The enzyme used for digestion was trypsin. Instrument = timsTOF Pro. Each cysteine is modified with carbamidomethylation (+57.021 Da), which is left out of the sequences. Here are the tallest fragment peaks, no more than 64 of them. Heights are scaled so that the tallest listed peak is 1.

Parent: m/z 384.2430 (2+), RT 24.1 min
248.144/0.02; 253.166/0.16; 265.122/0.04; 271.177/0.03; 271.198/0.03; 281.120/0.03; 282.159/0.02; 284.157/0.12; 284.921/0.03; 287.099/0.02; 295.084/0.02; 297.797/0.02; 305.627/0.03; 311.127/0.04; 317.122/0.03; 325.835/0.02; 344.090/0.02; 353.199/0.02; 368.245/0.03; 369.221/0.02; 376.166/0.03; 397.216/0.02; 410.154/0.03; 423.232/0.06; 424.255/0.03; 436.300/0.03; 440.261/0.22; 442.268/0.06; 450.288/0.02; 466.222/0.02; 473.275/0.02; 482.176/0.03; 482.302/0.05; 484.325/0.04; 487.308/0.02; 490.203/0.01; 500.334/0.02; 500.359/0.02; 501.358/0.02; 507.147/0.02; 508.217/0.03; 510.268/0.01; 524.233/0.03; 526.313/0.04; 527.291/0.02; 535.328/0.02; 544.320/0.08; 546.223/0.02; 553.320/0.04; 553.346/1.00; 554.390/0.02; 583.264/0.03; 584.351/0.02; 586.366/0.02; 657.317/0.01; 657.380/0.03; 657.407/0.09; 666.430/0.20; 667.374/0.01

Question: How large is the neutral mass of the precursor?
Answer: 766.471 Da, found by subtracting 1.00728 from the m/z and multiplying the difference by 2.

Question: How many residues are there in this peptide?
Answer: The peptide has 7 residues.

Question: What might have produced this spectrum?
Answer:
1) TILPPAR (prob. 90%)

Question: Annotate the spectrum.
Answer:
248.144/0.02 ?; 253.166/0.16 ?; 265.122/0.04 ?; 271.177/0.03 ?; 271.198/0.03 ?; 281.120/0.03 ?; 282.159/0.02 ?; 284.157/0.12 ?; 284.921/0.03 ?; 287.099/0.02 ?; 295.084/0.02 ?; 297.797/0.02 ?; 305.627/0.03 ?; 311.127/0.04 ?; 317.122/0.03 ?; 325.835/0.02 ?; 344.090/0.02 ?; 353.199/0.02 ?; 368.245/0.03 ?; 369.221/0.02 ?; 376.166/0.03 ?; 397.216/0.02 ?; 410.154/0.03 ?; 423.232/0.06 y4-NH3; 424.255/0.03 ?; 436.300/0.03 ?; 440.261/0.22 y4; 442.268/0.06 ?; 450.288/0.02 ?; 466.222/0.02 ?; 473.275/0.02 ?; 482.176/0.03 ?; 482.302/0.05 ?; 484.325/0.04 ?; 487.308/0.02 ?; 490.203/0.01 ?; 500.334/0.02 ?; 500.359/0.02 ?; 501.358/0.02 ?; 507.147/0.02 ?; 508.217/0.03 ?; 510.268/0.01 ?; 524.233/0.03 ?; 526.313/0.04 ?; 527.291/0.02 ?; 535.328/0.02 ?; 544.320/0.08 ?; 546.223/0.02 ?; 553.320/0.04 ?; 553.346/1.00 y5; 554.390/0.02 ?; 583.264/0.03 ?; 584.351/0.02 ?; 586.366/0.02 ?; 657.317/0.01 ?; 657.380/0.03 ?; 657.407/0.09 ?; 666.430/0.20 y6; 667.374/0.01 ?

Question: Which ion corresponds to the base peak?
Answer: The ion y5 accounts for m/z 553.346: the last 5 residues (LPPAR), charge 1+.

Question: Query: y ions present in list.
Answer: y4, y5 and y6.